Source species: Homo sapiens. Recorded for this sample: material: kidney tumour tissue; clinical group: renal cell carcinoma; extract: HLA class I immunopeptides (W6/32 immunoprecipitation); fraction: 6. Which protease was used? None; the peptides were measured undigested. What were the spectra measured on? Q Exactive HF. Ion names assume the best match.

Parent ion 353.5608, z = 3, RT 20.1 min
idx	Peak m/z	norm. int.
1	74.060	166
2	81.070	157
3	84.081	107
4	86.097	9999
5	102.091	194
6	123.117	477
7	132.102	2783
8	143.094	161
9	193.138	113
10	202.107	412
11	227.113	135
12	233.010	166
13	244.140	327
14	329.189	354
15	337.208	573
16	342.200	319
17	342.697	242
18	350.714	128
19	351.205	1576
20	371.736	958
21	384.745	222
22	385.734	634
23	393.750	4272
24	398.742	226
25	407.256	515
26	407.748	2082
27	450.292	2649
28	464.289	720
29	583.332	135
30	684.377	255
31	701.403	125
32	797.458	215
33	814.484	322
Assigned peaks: y1 +L 132.102, b2 +SR 244.140, b6 701.403, b6(2+) 351.205, b7 +L 814.484, b7(2+) 407.748, b8(2+) +L 464.289, b2-17 227.113, b5-17 583.332, b6-17 684.377, b6-18(2+) 342.200, b7-17 797.458, b7-18(2+) 398.742, imm T 74.060, imm L/I 86.097
Candidate peptides:
1. SRSRITLLL | likely, 80%
2. RSRTSILII | unlikely, 15%
More than one sequence is compatible with the scan.
Measured neutral mass: 1057.661 Da